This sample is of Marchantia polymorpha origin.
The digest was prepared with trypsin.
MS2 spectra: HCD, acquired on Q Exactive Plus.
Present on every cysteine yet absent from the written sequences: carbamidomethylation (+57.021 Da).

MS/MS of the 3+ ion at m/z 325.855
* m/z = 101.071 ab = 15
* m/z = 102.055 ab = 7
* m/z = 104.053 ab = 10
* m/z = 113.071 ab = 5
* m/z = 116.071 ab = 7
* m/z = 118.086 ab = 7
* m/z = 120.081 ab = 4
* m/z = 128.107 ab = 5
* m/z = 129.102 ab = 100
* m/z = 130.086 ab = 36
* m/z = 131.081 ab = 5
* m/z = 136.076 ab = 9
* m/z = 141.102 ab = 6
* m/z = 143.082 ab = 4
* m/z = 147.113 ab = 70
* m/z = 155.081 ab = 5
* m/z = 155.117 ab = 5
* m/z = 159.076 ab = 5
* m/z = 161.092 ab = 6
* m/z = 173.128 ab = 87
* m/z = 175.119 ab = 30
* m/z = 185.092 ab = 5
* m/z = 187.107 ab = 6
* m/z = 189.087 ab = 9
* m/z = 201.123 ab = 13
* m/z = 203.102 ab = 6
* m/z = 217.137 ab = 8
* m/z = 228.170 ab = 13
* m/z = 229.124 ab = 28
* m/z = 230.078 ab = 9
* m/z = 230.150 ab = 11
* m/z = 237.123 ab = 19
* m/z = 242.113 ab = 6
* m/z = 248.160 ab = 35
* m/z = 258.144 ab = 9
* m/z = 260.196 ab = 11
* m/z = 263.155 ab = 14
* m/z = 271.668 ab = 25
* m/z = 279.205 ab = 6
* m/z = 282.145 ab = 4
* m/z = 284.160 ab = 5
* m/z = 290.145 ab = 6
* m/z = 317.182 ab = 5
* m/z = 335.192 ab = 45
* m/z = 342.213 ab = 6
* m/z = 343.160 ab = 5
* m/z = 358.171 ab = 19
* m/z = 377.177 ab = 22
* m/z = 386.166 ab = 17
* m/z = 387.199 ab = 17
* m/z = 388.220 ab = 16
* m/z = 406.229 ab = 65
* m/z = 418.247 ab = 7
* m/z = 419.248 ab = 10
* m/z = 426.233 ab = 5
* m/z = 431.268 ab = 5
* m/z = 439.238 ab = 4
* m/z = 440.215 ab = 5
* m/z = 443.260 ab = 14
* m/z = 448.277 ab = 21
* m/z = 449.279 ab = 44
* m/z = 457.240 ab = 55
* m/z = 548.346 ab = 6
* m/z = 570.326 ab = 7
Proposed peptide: VKNDIASTK
Match probability: 0.99
PTMs: none | Molecular formula: C41H74N12O15 | Monoisotopic mass: 974.5397 Da | Intensity explained: 49% | Backbone bonds with an ion: 7 of 8 | Precursor neutral mass: 974.543 Da | Order taken from the database: V1-K2
Ion assignments:
* m/z = 101.071 ab = 15 label = unassigned
* m/z = 102.055 ab = 7 label = unassigned
* m/z = 104.053 ab = 10 label = unassigned
* m/z = 113.071 ab = 5 label = unassigned
* m/z = 116.071 ab = 7 label = y(2)-NH3 2+
* m/z = 118.086 ab = 7 label = unassigned
* m/z = 120.081 ab = 4 label = unassigned
* m/z = 128.107 ab = 5 label = unassigned
* m/z = 129.102 ab = 100 label = y(1)-H2O
* m/z = 130.086 ab = 36 label = y(1)-NH3
* m/z = 131.081 ab = 5 label = unassigned
* m/z = 136.076 ab = 9 label = unassigned
* m/z = 141.102 ab = 6 label = unassigned
* m/z = 143.082 ab = 4 label = unassigned
* m/z = 147.113 ab = 70 label = y(1)
* m/z = 155.081 ab = 5 label = unassigned
* m/z = 155.117 ab = 5 label = unassigned
* m/z = 159.076 ab = 5 label = unassigned
* m/z = 161.092 ab = 6 label = unassigned
* m/z = 173.128 ab = 87 label = unassigned
* m/z = 175.119 ab = 30 label = unassigned
* m/z = 185.092 ab = 5 label = unassigned
* m/z = 187.107 ab = 6 label = unassigned
* m/z = 189.087 ab = 9 label = unassigned
* m/z = 201.123 ab = 13 label = unassigned
* m/z = 203.102 ab = 6 label = unassigned
* m/z = 217.137 ab = 8 label = unassigned
* m/z = 228.170 ab = 13 label = b(2)
* m/z = 229.124 ab = 28 label = b(4) 2+
* m/z = 230.078 ab = 9 label = unassigned
* m/z = 230.150 ab = 11 label = y(2)-H2O
* m/z = 237.123 ab = 19 label = unassigned
* m/z = 242.113 ab = 6 label = unassigned
* m/z = 248.160 ab = 35 label = y(2)
* m/z = 258.144 ab = 9 label = unassigned
* m/z = 260.196 ab = 11 label = unassigned
* m/z = 263.155 ab = 14 label = unassigned
* m/z = 271.668 ab = 25 label = unassigned
* m/z = 279.205 ab = 6 label = unassigned
* m/z = 282.145 ab = 4 label = unassigned
* m/z = 284.160 ab = 5 label = unassigned
* m/z = 290.145 ab = 6 label = unassigned
* m/z = 317.182 ab = 5 label = y(3)-H2O
* m/z = 335.192 ab = 45 label = y(3)
* m/z = 342.213 ab = 6 label = b(3)
* m/z = 343.160 ab = 5 label = internal NDI
* m/z = 358.171 ab = 19 label = internal KND
* m/z = 377.177 ab = 22 label = unassigned
* m/z = 386.166 ab = 17 label = unassigned
* m/z = 387.199 ab = 17 label = unassigned
* m/z = 388.220 ab = 16 label = y(4)-H2O
* m/z = 406.229 ab = 65 label = y(4)
* m/z = 418.247 ab = 7 label = unassigned
* m/z = 419.248 ab = 10 label = unassigned
* m/z = 426.233 ab = 5 label = unassigned
* m/z = 431.268 ab = 5 label = unassigned
* m/z = 439.238 ab = 4 label = unassigned
* m/z = 440.215 ab = 5 label = b(4)-NH3
* m/z = 443.260 ab = 14 label = unassigned
* m/z = 448.277 ab = 21 label = unassigned
* m/z = 449.279 ab = 44 label = unassigned
* m/z = 457.240 ab = 55 label = b(4)
* m/z = 548.346 ab = 6 label = unassigned
* m/z = 570.326 ab = 7 label = b(5)